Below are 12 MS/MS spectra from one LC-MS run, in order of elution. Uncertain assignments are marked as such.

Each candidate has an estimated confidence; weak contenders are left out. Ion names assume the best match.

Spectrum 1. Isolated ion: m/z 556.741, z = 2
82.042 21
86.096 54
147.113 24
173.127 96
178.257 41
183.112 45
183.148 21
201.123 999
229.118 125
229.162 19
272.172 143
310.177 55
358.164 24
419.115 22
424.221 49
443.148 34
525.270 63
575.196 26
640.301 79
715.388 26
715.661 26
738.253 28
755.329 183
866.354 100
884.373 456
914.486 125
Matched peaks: 147.11 y1 +K | 310.18 y2 +Y | 424.22 y3 +N | 525.27 y4 +T | 640.30 y5 +D | 755.33 y6 +D | 884.37 y7 +E | 229.12 b2 +DI | 358.16 b3 +E | 866.35 y7-H2O | 201.12 a2 | 86.10 Imm-L/I
Sequences that fit:
1. DIEDDTNYK: 99%
Elemental formula: C46H69N11O21
Measured neutral mass: 1111.467 Da

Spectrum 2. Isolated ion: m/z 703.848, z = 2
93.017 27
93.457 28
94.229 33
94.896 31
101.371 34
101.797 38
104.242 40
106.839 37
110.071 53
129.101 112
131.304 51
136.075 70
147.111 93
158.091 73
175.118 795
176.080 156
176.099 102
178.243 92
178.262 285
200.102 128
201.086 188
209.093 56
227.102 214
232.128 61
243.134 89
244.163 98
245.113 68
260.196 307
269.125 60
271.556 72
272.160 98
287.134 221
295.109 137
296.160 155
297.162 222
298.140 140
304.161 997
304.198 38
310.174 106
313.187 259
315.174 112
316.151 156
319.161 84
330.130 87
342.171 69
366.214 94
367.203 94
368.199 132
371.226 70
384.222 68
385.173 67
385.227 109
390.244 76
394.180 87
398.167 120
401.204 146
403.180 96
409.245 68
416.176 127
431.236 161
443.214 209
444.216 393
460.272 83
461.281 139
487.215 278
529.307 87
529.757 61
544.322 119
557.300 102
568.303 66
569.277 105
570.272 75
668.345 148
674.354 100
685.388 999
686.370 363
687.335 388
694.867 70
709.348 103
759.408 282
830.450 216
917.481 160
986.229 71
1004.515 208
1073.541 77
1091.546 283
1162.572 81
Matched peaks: 175.12 y1 +R | 431.24 y3 +QQ | 544.32 y4 +L | 759.41 y6 +SQ | 830.45 y7 +A | 917.48 y8 +S | 1004.52 y9 +S | 1091.55 y10 +S | 1162.57 y11 +A | 245.11 b2 +[Acetyl]-TT | 316.15 b3 +A | 403.18 b4 +S | 158.09 y1-NH3 | 1073.54 y10-H2O | 227.10 b2-H2O | 298.14 b3-H2O | 385.17 b4-H2O | 269.13 int(ASQ-H2O) | 287.13 int(ASQ)
Sequences that fit:
1. [Acetyl]-TTASSSASQLQQR: 99%
Elemental formula: C55H95N19O24
Measured neutral mass: 1405.681 Da

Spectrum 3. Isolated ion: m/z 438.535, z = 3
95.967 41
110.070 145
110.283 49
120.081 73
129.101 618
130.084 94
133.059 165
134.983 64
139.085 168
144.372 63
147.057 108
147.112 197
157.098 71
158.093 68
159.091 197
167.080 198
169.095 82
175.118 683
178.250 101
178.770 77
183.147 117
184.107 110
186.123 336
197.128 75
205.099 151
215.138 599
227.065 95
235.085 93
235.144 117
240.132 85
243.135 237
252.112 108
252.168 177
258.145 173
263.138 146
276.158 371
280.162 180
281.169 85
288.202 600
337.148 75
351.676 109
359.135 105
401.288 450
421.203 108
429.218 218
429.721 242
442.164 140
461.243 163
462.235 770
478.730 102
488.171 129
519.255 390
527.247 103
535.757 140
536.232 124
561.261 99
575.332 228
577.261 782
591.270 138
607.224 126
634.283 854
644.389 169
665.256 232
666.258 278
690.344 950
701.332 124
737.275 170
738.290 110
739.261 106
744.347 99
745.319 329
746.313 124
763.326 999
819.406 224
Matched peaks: 175.12 y1 +R | 288.20 y2 +L | 401.29 y3 +L | 575.33 y4 +C[+71.0371] | 819.41 y6 +ED | 478.73 y7 2+ +H | 535.76 y8 2+ +N | 739.26 b6 | 158.09 y1-NH3 | 527.25 y8-NH3 2+ | 591.27 y9-NH3 2+ | 227.07 b2-NH3 | 110.07 Imm-H
Sequences that fit:
1. DQNHEDC[+71.0371]LLR: 90%
Measured neutral mass: 1312.583 Da

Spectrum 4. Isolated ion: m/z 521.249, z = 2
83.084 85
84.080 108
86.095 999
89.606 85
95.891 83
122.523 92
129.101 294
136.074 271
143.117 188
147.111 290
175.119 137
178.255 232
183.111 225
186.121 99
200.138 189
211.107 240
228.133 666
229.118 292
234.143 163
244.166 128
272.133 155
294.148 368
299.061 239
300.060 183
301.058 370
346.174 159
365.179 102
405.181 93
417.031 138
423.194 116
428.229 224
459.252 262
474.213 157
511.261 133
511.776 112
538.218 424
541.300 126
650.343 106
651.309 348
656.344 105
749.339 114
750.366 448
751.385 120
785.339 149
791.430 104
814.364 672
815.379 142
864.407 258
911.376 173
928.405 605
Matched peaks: 147.11 y1 +K | 294.15 y2 +M[Oxidation] | 423.19 y3 +E | 538.22 y4 +D | 651.31 y5 +L | 814.36 y6 +Y | 928.41 y7 +N | 228.13 b2 +IN | 129.10 y1-H2O | 405.18 y3-H2O | 750.37 y6-CH4SO | 864.41 y7-CH4SO | 911.38 y7-NH3 | 211.11 b2-NH3 | 200.14 a2 | 229.12 int(LD) | 84.08 Imm-K-NH3 | 86.10 Imm-L/I | 136.07 Imm-Y
Sequences that fit:
1. INYLDEM[Oxidation]K: 99%
Elemental formula: C45H72N10O16S
Measured neutral mass: 1040.483 Da

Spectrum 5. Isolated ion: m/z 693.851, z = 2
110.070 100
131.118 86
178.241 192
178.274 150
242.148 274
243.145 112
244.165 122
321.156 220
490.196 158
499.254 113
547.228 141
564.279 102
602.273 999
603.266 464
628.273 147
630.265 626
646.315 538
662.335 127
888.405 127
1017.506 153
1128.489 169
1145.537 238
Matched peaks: 321.16 y2 +C[+71.0371]K | 646.32 y5 +PEV | 1017.51 y8 +ELE | 1145.54 y9 +Q | 242.15 b2 +LQ | 499.25 b4 +QE | 564.28 y9-H2O 2+
Sequences that fit:
1. LQQELEPEVC[+71.0371]K: 90%
Measured neutral mass: 1385.687 Da

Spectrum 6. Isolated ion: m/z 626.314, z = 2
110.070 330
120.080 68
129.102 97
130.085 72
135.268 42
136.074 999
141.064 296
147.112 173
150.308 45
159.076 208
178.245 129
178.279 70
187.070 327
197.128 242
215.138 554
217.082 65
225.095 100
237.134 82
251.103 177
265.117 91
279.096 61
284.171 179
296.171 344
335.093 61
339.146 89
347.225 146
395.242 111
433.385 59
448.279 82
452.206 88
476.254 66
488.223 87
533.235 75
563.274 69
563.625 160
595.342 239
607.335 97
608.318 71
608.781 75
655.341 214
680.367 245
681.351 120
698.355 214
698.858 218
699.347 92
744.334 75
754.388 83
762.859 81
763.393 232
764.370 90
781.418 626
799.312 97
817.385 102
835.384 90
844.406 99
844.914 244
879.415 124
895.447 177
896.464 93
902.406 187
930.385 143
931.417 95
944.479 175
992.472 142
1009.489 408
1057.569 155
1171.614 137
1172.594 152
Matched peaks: 147.11 y1 +K | 347.23 y3 +SI | 448.28 y4 +T | 595.34 y5 +F | 895.45 y8 +NGE | 1009.49 y9 +N | 129.10 y1-H2O | 130.09 y1-NH3 | 763.39 y7-H2O | 764.37 y7-NH3 | 992.47 y9-NH3 | 215.14 a2 | 120.08 Imm-F
Sequences that fit:
1. EINNGEFTSIK: 99%
Elemental formula: C54H86N14O20
Measured neutral mass: 1250.613 Da

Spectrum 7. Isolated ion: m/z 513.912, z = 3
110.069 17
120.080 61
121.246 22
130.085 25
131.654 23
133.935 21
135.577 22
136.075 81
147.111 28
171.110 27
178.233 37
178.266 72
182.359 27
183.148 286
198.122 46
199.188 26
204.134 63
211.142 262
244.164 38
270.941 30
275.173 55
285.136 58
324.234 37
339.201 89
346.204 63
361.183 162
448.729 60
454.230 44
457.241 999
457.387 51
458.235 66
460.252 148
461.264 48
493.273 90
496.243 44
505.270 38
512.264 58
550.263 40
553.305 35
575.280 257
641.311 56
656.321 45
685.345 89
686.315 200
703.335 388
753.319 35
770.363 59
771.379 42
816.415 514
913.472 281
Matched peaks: 147.11 y1 +K | 204.13 y2 +G | 275.17 y3 +A | 346.20 y4 +A | 493.27 y5 +F | 285.14 b2 +HF | 512.26 b4 +LN | 641.31 b5 +E | 130.09 y1-NH3 | 753.32 b6-NH3 | 770.36 precursor 2+ | 110.07 Imm-H | 120.08 Imm-F | 136.08 Imm-Y
Sequences that fit:
1. HFLNEENYFAAGK: 90%
Elemental formula: C71H98N18O21
Measured neutral mass: 1538.714 Da

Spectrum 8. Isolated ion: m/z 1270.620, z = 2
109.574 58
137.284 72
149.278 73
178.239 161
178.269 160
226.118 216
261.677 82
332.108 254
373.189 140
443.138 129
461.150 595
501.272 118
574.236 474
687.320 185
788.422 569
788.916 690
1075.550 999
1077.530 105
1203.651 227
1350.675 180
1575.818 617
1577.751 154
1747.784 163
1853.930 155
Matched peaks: 1075.55 y9 | 1203.65 y10 +K | 1575.82 y13 +PQF | 788.42 y13 2+ | 1853.93 y15 +YD | 461.15 b4 | 574.24 b5 +I | 687.32 b6 +I | 443.14 b4-H2O | 226.12 int(PQ) | 332.11 int(SED) | 373.19 int(PQF)
Sequences that fit:
1. [Acetyl]-SSEDIIYDPQFKPVQGIYENR: 90%
Elemental formula: C114H170N28O38
Measured neutral mass: 2539.225 Da

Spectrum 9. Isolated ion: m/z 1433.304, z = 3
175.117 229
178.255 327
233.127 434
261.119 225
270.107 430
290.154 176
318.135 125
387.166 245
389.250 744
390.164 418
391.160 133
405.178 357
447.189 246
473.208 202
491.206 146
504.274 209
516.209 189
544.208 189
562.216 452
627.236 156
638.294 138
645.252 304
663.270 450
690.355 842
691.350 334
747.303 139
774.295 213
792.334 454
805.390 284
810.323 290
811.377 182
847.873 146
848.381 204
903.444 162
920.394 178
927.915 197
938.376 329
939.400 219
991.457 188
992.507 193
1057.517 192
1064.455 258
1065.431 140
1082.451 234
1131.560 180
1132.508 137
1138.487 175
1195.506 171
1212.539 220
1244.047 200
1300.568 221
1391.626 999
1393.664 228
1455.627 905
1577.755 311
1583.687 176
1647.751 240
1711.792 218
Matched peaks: 175.12 y1 +R | 389.25 y3 +TL | 504.27 y4 +D | 690.36 y5 +W | 805.39 y6 +D | 991.46 y7 +W | 1138.49 y8 +M[Oxidation] | 1195.51 y9 +G | 1455.63 y11 +PY | 1711.79 y13 +QK | 270.11 b3 +DGP | 562.22 b5 +YE | 663.27 b6 +T | 810.32 b7 +F | 938.38 b8 +Q | 1082.45 b10 +GS | 1391.63 y11-CH4SO | 847.87 y13-NH3 2+ | 544.21 b5-H2O | 645.25 b6-H2O | 792.33 b7-H2O | 920.39 b8-H2O | 1065.43 b10-NH3 | 390.16 int(PYE) | 391.16 int(QFD) | 848.38 y13-NH3 2+ iso1
Sequences that fit:
1. DGPYETFQGSPASQGILQFDM[Oxidation]WDQKPYGM[Oxidation]WDWDTLR: 90%
Elemental formula: C194H269N47O61S2
Measured neutral mass: 4296.890 Da

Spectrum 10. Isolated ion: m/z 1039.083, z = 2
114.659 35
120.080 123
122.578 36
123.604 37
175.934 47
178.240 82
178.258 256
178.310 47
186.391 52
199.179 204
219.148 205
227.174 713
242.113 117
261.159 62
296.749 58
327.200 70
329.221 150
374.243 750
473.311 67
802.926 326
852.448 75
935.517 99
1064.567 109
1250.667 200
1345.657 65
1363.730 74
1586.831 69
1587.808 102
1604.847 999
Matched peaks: 935.52 y8 | 1064.57 y9 +E | 1250.67 y11 +SV | 1363.73 y12 +I | 1604.85 y15 +PGS | 802.93 y15 2+ | 227.17 b2 +LI | 374.24 b3 +F | 473.31 b4 +V | 1587.81 y15-NH3 | 199.18 a2 | 242.11 int(PGS) | 261.16 int(IF) | 120.08 Imm-F
Sequences that fit:
1. LIFVPGSISVEEAFNTLIK: 90%
Elemental formula: C98H157N21O28
Measured neutral mass: 2076.151 Da

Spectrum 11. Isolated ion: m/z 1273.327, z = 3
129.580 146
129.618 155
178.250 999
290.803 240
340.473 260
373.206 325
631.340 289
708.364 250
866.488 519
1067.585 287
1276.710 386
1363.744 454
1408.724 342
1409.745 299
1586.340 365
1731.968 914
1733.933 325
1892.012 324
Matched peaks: 631.34 y5 | 1067.59 y9 | 1731.97 y15 | 866.49 y15 2+ | 1276.71 y23 2+ | 373.21 b4
Sequences that fit:
1. ASLTC[+71.0371]TSTTEAEIHAVSEAIPLLNNLSHLVQELNK: 60%
2. other: 40%
Measured neutral mass: 3816.959 Da

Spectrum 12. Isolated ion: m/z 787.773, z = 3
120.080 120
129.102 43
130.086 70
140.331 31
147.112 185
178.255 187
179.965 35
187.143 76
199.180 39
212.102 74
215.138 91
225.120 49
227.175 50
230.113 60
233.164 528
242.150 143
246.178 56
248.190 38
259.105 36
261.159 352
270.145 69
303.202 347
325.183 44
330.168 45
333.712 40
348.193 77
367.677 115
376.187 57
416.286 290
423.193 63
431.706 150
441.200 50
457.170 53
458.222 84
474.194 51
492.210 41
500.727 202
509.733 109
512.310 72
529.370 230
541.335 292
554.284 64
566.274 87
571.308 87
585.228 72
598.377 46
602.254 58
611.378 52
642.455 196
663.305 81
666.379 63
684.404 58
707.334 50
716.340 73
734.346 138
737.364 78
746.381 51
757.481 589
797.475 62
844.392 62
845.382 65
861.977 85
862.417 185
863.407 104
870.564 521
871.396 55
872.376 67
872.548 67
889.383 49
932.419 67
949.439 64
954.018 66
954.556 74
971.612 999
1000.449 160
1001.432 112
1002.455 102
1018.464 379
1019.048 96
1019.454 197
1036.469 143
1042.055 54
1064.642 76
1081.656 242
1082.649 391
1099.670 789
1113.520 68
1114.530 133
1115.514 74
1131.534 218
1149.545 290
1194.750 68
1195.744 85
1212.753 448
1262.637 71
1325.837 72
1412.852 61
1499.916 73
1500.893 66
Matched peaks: 147.11 y1 +K | 246.18 y2 +V | 303.20 y3 +G | 416.29 y4 +L | 529.37 y5 +L | 642.46 y6 +I | 757.48 y7 +D | 870.56 y8 +L | 971.61 y9 +T | 1099.67 y10 +Q | 1212.75 y11 +I | 1325.84 y12 +L | 1499.92 y14 +SS | 261.16 b2 +IF | 348.19 b3 +S | 663.31 b7 | 734.35 b8 +A | 949.44 b10 +QS | 1036.47 b11 +S | 1149.55 b12 +L | 1262.64 b13 +I | 129.10 y1-H2O | 130.09 y1-NH3 | 1081.66 y10-H2O | 1082.65 y10-NH3 | 541.34 y10-H2O 2+ | 1194.75 y11-H2O | 716.34 b8-H2O | 844.39 b9-H2O | 845.38 b9-NH3 | 932.42 b10-NH3 | 1018.46 b11-H2O | 1131.53 b12-H2O | 233.16 a2 | 187.14 int(TL-CO) | 199.18 int(LI-CO) | 212.10 int(QT-H2O) | 215.14 int(TL) | 227.18 int(LI) | 230.11 int(QT) | 242.15 int(IQ) | 259.11 int(GSN) | 330.17 int(TLD) | 458.22 int(QTLD) | 120.08 Imm-F | 1195.74 y11-H2O iso1
Sequences that fit:
1. IFSGGSNAQSSLIQTLDILLGVK: 99%
Elemental formula: C105H177N27O34
Measured neutral mass: 2360.297 Da

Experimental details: Sample conditions: organism: Saccharomyces cerevisiae. The enzyme used for digestion was trypsin. The spectra were recorded with HCD fragmentation.